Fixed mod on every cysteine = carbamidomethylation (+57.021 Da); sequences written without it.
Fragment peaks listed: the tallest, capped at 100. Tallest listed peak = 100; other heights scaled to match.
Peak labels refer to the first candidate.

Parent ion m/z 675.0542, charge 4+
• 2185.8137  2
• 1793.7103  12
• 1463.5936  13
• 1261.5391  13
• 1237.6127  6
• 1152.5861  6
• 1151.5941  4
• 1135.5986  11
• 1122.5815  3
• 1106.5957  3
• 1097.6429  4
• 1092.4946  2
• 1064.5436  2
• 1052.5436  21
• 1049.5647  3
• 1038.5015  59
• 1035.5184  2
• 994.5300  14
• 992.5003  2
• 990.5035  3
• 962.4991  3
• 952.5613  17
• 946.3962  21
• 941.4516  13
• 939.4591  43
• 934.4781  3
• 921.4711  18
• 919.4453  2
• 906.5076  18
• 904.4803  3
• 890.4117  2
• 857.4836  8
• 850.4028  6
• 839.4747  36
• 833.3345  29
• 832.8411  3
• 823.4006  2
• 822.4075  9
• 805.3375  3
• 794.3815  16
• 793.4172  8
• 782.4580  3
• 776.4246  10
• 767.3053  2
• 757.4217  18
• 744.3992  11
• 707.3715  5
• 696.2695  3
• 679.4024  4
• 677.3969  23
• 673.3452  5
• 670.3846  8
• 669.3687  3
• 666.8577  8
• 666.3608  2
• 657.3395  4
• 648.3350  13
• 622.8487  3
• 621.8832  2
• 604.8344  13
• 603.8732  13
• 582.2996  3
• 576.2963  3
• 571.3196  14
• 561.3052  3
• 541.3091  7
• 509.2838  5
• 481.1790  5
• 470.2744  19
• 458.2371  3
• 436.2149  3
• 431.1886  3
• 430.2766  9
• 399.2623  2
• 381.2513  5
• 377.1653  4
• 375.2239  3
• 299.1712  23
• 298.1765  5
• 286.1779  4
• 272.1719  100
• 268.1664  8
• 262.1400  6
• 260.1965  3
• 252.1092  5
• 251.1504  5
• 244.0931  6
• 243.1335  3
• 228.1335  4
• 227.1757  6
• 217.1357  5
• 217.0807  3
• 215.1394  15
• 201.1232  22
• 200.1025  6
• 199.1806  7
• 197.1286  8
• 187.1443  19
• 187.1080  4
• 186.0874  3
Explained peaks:
y2 +PR: 272.1719
y4 +AD: 458.2371
y5 +I: 571.3196
y6 +V: 670.3846
y7 +S: 757.4217
y8 +F: 904.4803
b2 +HN: 252.1092
b4 +ND: 481.1790
b6 +SQ: 696.2695
b7 +H: 833.3345
b10 +IWE: 1261.5391
b12 +SD: 1463.5936
b14 2+ +SN: 832.8411
b15 +E: 1793.7103
b13-NH3 2+: 767.3053
a7: 805.3375
Proposed peptide: HNNDSQHIWESDSNEFSVIADPR - 0.99
Elemental formula: C114H165N35O42
Calculated monoisotopic mass: 2696.1851 Da
Explained intensity: 24%
Measured neutral mass: 2696.188 Da
Residues the ladder does not order: H1-N2, N3-D4, S5-Q6, I8-E10, S11-D12, S13-N14, A20-D21, P22-R23

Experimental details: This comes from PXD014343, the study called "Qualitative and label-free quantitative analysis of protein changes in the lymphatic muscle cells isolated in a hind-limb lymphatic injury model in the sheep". Sample organism: Ovis aries. Experimental condition: material: primary lymphatic muscle cells (cultured); medium: DMEM high glucose with 10% fetal bovine serum; pooling: cells pooled from three sheep by leg of origin. Protein cleavage by trypsin. The data come from Q Exactive.